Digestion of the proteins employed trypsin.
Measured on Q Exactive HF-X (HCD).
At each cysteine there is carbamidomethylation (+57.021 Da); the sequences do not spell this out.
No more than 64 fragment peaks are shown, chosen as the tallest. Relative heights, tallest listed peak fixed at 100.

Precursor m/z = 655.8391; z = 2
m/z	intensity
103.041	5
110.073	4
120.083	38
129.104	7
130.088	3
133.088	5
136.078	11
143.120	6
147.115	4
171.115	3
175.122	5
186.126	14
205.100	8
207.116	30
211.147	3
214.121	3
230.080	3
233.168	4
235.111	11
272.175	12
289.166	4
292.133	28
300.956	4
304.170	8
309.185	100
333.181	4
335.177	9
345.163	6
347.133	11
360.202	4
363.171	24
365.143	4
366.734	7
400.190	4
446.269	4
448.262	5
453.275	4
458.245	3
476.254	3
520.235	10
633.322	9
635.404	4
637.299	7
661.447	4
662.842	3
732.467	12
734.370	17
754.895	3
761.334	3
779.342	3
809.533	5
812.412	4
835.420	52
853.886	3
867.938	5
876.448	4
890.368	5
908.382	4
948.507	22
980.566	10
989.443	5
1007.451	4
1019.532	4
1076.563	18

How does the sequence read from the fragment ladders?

The neutral mass is 1309.664 Da for the 2+ precursor at m/z 655.8391.

The y ladder begins at 19.018 (water plus a proton) and is read from the C-terminus:
y1 175.122: +156.104 = R
y 289.166: +114.044 = a mass that would fit N, or G + G
y 360.202: +71.036 = A
y 520.235: +160.033 = C(+57.02)
y 633.322: +113.087 = L/I
y 734.370: +101.048 = T
y 835.420: +101.050 = T
y 948.507: +113.087 = L/I
y 1076.563: +128.056 = a gap that fits Q, or A + G (order open)
What remains between the final y ion and the whole peptide (MH+)? 234.11 = a gap that fits A + Y, or F + S, or H + P (order open)

We read the b series from the N-terminus, starting from a proton (1.007):
b2 235.111: +234.104 = a gap that fits A + Y, or F + S, or H + P (order open)
b3 292.133: +57.022 = G
b4 363.171: +71.038 = A
b5 476.254: +113.083 = L/I

Sequence with mass gaps: [234.104]GALTTLCA[114.044]R. L is written for L/I.

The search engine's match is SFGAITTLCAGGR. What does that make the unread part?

Gap 234.104 -> SF (234.100)
Gap 114.044 -> GG (114.043)
Its calculated mass is 1309.645 Da, and the precursor gives 1309.664.

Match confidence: confident, 99%
Ion assignments:
| m/z | ion |
|---|---|
| 175.122 | y1 |
| 289.166 | y3 |
| 360.202 | y4 |
| 520.235 | y5 |
| 633.322 | y6 |
| 734.370 | y7 |
| 835.420 | y8 |
| 948.507 | y9 |
| 1076.563 | y11 |
| 235.111 | b2 |
| 292.133 | b3 |
| 363.171 | b4 |
| 476.254 | b5 |
| 345.163 | b4-H2O |
| 458.245 | b5-H2O |
| 207.116 | a2 |
| 335.177 | a4 |
| 448.262 | a5 |
| 205.100 | internal FG |
| 120.083 | immonium F |